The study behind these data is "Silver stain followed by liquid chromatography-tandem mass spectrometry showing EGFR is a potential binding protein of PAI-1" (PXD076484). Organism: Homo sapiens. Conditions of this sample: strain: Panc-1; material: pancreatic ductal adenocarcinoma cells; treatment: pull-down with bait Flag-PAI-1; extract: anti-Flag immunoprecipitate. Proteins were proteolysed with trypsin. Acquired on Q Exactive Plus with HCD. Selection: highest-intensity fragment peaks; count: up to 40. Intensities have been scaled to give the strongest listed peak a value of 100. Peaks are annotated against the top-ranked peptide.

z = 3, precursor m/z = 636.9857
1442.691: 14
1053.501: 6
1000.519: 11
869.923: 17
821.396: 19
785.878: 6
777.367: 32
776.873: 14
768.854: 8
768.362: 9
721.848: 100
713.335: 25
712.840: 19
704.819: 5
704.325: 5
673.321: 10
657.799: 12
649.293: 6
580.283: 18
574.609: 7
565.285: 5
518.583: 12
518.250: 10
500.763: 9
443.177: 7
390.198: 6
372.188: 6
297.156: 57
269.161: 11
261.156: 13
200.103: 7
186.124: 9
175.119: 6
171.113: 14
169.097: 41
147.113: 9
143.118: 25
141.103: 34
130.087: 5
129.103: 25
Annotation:
y_1-H2O: 129.103
y_1-NH3: 130.087
AP-CO internal: 141.103
a_2: 143.118
y_1: 147.113
AP internal: 169.097
b_2: 171.113
AQ internal: 200.103
y_2: 261.156
PAQ internal: 297.156
y_3-H2O: 372.188
y_3: 390.198
PSEE internal: 443.177
y_9++: 500.763
y_10++: 565.285
y_16+++: 580.283
y_12++: 673.321
y_13-H2O++: 712.840
y_13-NH3++: 713.335
y_13++: 721.848
y_14-H2O++: 776.873
y_14-NH3++: 777.367
y_14++: 785.878
y_15++: 821.396
y_16++: 869.923
y_9: 1000.519
y_13: 1442.691
Peptide: VAPAQPSEEGPGRKDENK
Posterior probability: 99%
Close rivals: none found
Theoretical neutral mass: 1907.9337 Da
Precursor mass error: +0.8 ppm
Bonds covered: 10 of 17
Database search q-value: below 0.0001
From protein: Eukaryotic translation initiation factor 4B (EIF4B, P23588)
Residues: 512-529
Species: Homo sapiens
Neutral mass: 1907.935 Da